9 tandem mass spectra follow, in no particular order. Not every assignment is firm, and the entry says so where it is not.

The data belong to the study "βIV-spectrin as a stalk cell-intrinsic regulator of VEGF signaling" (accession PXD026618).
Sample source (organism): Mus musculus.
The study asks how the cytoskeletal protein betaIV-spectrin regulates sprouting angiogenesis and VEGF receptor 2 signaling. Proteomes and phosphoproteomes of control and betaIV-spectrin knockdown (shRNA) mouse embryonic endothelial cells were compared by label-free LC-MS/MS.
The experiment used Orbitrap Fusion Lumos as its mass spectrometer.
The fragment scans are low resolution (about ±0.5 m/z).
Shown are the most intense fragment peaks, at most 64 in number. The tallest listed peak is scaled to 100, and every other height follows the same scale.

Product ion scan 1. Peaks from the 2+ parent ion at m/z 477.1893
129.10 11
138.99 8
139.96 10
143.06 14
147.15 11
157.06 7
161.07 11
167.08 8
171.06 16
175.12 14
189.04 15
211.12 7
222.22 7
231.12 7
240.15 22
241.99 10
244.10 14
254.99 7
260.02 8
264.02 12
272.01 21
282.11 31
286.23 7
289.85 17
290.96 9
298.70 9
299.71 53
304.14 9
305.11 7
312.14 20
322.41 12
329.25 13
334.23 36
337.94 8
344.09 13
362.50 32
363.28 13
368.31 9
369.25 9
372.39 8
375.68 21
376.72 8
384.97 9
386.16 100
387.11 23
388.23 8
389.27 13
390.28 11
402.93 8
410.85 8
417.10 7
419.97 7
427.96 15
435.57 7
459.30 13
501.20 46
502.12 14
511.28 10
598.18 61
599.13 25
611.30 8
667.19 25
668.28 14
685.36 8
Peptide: STS(ph)PDGGPR
Confidence: 90%
Runners-up: S(ph)TSPDGGPR 5%
The fragments leave the site open.
Backbone bonds with an ion: 7 of 8
Protein: GRB10-interacting GYF protein 1 (Gigyf1, Q99MR1)
Species: Mus musculus
Residues the ladder does not order: S1-T2
Explained peaks (best match): 157.06 -> y1-H2O+; 161.07 -> a2+; 171.06 -> b2-H2O+; 175.12 -> y1+; 189.04 -> b2+; 272.01 -> y2+; 299.71 -> y6++; 312.14 -> y3-NH3+; 329.25 -> y3+; 334.23 -> y7-H3PO4++; 337.94 -> b3-H2O+; 386.16 -> y4+; 387.11 -> y4+ iso1; 501.20 -> y5+; 502.12 -> y5+ iso1; 598.18 -> y6+; 599.13 -> y6+ iso1; 667.19 -> y7-H3PO4+

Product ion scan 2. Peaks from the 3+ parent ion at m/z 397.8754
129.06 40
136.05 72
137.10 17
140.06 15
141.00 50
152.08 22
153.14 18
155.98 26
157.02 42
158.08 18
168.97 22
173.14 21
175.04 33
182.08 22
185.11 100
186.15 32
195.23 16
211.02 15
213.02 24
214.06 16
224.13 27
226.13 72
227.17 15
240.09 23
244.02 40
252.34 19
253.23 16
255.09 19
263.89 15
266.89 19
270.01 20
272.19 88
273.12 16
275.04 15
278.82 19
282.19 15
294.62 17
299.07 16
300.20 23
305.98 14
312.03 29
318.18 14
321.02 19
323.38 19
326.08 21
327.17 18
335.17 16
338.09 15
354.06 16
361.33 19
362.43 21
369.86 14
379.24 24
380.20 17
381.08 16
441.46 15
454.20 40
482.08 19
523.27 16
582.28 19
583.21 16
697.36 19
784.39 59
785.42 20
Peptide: LVPSDKLS(ph)PR
Confidence: 98%
Backbone bonds with an ion: 3 of 9
Protein: Centrosomal protein of 170 kDa (Cep170, Q6A065)
Species: Mus musculus
Residues the ladder does not order: L1-V2, P3-S8
Explained peaks: 157.02 -> y1-H2O+; 175.04 -> y1+; 185.11 -> a2+; 213.02 -> b2+; 255.09 -> y2-NH3+; 272.19 -> y2+; 282.19 -> a3+; 454.20 -> y4-H3PO4+; 697.36 -> y6-H3PO4+

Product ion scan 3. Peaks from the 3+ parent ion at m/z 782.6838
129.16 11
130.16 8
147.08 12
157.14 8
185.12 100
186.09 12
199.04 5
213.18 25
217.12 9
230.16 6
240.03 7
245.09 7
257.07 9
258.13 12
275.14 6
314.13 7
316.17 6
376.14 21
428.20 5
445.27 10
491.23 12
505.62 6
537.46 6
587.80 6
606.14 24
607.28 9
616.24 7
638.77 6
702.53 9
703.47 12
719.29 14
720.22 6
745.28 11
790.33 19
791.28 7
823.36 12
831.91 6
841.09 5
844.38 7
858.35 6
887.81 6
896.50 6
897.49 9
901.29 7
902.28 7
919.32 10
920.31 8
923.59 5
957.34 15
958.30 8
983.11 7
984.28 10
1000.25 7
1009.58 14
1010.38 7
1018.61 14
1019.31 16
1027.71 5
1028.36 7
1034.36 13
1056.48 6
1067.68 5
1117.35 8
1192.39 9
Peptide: VITSDRSS(ph)EVGTDEALDDTQK
Confidence: 45%
Runners-up: VITSDRS(ph)SEVGTDEALDDTQK 25%; VITS(ph)DRSSEVGTDEALDDTQK 20%; VITSDRSSEVGT(ph)DEALDDTQK 5%
The fragments leave the site open.
Protein: STE20-like serine/threonine-protein kinase (Slk, O54988)
Species: Mus musculus
Explained peaks (best match): 147.08 -> y1+; 185.12 -> a2+; 213.18 -> b2+; 257.07 -> y2-H2O+; 258.13 -> y2-NH3+; 275.14 -> y2+; 314.13 -> b3+; 376.14 -> y3+; 491.23 -> y4+; 587.80 -> y11-H2O++; 606.14 -> y5+ or b11++; 719.29 -> y6+; 720.22 -> y6+ iso1; 745.28 -> y14-H3PO4++; 790.33 -> y7+; 791.28 -> y7+ iso1; 901.29 -> y8-H2O+; 919.32 -> y8+; 957.34 -> b9-H3PO4+; 958.30 -> b9-H3PO4+ iso1; 1018.61 -> y19-H3PO4++; 1034.36 -> y9+; 1056.48 -> b10-H3PO4+; 1192.39 -> y11+

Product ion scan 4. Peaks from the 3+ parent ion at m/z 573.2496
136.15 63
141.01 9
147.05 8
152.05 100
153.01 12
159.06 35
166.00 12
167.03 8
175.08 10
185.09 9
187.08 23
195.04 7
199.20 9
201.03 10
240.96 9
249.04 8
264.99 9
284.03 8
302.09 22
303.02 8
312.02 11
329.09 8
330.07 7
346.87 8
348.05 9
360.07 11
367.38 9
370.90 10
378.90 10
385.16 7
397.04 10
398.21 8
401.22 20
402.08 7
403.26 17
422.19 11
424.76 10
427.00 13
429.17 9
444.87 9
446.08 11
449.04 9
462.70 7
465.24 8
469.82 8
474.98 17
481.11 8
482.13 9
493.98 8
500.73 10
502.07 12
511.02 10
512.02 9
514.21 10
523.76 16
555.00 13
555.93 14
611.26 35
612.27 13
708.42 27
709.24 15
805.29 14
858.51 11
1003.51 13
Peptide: DADVSEES(ph)PPPLPER
Confidence: 90%
Runners-up: DADVS(ph)EESPPPLPER 10%
The fragments leave the site open.
Backbone bonds with an ion: 7 of 14
Protein: Tyrosine-protein phosphatase non-receptor type 12 (Ptpn12, P35831)
Species: Mus musculus
Residues the ladder does not order: D1-A2, V4-S8, L12-E14
Explained peaks (best match): 159.06 -> a2+; 175.08 -> y1+; 187.08 -> b2+; 284.03 -> b3-H2O+; 302.09 -> b3+; 401.22 -> y3+ or b4+; 403.26 -> y7++; 514.21 -> y4+; 611.26 -> y5+; 612.27 -> y5+ iso1; 708.42 -> y6+; 709.24 -> y6+ iso1; 1003.51 -> y9-H3PO4+

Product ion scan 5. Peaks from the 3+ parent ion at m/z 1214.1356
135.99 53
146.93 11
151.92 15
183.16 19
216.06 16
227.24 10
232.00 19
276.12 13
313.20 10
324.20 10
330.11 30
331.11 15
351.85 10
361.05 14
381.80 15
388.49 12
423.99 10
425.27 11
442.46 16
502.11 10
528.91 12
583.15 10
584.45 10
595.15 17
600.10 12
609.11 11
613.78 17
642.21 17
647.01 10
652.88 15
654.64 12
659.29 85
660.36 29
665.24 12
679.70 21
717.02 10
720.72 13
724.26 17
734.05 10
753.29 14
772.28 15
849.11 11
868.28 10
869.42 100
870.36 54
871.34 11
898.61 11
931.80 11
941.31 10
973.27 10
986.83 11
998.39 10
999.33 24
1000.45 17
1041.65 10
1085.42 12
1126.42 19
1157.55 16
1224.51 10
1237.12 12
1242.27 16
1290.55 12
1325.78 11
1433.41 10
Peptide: no reliable match

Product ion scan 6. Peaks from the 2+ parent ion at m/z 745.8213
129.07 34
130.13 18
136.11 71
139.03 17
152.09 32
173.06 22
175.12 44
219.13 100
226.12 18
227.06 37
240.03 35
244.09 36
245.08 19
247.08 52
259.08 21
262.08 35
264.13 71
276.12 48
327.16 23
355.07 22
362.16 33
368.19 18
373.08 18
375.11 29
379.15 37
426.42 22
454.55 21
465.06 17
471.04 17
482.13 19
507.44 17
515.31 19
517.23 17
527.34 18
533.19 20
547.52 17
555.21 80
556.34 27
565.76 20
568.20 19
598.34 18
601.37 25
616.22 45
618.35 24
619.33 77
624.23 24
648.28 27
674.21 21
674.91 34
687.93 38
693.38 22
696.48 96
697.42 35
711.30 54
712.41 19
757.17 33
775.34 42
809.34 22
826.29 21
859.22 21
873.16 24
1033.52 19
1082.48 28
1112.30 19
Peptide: VFDQQSS(ph)PM(ox)VTR
Confidence: 80%
Runners-up: VFDQQS(ph)SPM(ox)VTR 15%
The fragments leave the site open.
Protein: Phosphatidylinositol 3,4,5-trisphosphate 5-phosphatase 2 (Inppl1, Q6P549)
Species: Mus musculus
Explained peaks (best match): 175.12 -> y1+; 219.13 -> a2+; 247.08 -> b2+; 259.08 -> y2-NH3+; 276.12 -> y2+; 362.16 -> b3+; 375.11 -> y3+; 601.37 -> y5-H2O+ or b5-NH3+; 618.35 -> b5+; 619.33 -> y5+; 775.34 -> y7-H3PO4+

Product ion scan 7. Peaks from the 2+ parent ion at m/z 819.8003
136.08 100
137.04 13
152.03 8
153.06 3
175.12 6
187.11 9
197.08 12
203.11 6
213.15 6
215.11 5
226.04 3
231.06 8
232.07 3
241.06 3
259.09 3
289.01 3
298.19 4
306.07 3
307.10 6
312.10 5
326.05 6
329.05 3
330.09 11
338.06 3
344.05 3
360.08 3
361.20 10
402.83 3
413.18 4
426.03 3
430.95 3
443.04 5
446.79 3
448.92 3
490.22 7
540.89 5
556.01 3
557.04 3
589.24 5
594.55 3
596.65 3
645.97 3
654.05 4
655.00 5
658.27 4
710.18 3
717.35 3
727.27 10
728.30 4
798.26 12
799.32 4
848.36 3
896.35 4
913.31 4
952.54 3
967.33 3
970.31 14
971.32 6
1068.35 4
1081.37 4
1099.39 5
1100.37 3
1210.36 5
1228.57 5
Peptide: ITEEGDAS(ph)S(ph)VEGER
Confidence: 98%
Backbone bonds with an ion: 5 of 13
Protein: RAD51-associated protein 1 (Rad51ap1, Q8C551)
Species: Mus musculus
Residues the ladder does not order: I1-T2, E3-S9, G12-E13
Explained peaks: 175.12 -> y1+; 187.11 -> a2+; 197.08 -> b2-H2O+; 215.11 -> b2+; 361.20 -> y3+; 413.18 -> y7-H3PO4++; 490.22 -> y4+; 589.24 -> y5+; 658.27 -> y6-H3PO4+; 896.35 -> y8-H3PO4+; 1068.35 -> y10-H3PO4+

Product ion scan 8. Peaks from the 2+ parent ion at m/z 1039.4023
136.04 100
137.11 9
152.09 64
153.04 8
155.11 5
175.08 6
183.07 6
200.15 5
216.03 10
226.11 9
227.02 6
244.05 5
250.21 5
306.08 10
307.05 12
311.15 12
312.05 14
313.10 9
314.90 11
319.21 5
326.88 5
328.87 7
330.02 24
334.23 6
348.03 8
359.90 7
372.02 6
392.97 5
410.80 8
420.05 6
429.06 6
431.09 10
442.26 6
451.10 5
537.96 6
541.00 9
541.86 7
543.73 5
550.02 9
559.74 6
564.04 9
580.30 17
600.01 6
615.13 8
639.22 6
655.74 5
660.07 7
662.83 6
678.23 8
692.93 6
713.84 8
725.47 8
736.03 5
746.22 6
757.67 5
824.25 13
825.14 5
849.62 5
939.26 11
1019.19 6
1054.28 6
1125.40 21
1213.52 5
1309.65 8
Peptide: LSQVNES(ph)DADDEDNYGAR
Confidence: 98%
Backbone bonds with an ion: 6 of 17
Protein: Protocadherin Fat 4 (Fat4, Q2PZL6)
Species: Mus musculus
Residues the ladder does not order: L1-D8, E12-D13, N14-A17
Explained peaks: 136.04 -> Imm-Y; 175.08 -> y1+; 183.07 -> b2-H2O+; 311.15 -> b3-H2O+; 312.05 -> b3-NH3+; 580.30 -> y5+; 678.23 -> y6-NH3+; 824.25 -> y7+; 825.14 -> y7+ iso1; 939.26 -> y8+; 1054.28 -> y9+; 1125.40 -> y10+; 1309.65 -> y12-H3PO4+

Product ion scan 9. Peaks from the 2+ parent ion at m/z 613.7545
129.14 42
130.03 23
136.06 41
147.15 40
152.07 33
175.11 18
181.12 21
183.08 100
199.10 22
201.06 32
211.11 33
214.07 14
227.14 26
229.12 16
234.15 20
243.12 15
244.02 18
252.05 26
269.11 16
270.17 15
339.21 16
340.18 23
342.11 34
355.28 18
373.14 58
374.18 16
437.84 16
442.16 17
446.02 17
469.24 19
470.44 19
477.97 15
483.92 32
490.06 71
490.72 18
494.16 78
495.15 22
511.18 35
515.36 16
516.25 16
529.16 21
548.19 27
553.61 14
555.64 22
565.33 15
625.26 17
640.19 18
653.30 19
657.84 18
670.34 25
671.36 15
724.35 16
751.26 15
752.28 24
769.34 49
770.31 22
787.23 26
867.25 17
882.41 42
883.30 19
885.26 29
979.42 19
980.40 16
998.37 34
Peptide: MPIEESS(ph)PEK
Confidence: 90%
Runners-up: MPIEES(ph)SPEK 10%
The fragments leave the site open.
Backbone bonds with an ion: 5 of 9
Protein: Nuclear receptor corepressor 1 (Ncor1, Q60974)
Species: Mus musculus
Residues the ladder does not order: E4-S7, P8-E9
Explained peaks (best match): 129.14 -> y1-H2O+; 147.15 -> y1+; 201.06 -> a2+; 211.11 -> b2-H2O+; 229.12 -> b2+; 342.11 -> b3+; 373.14 -> y3+; 374.18 -> y3+ iso1; 442.16 -> y4-H3PO4+; 529.16 -> y5-H3PO4+; 548.19 -> y9++; 787.23 -> y7-H3PO4+; 867.25 -> y7-H2O+; 885.26 -> y7+; 998.37 -> y8+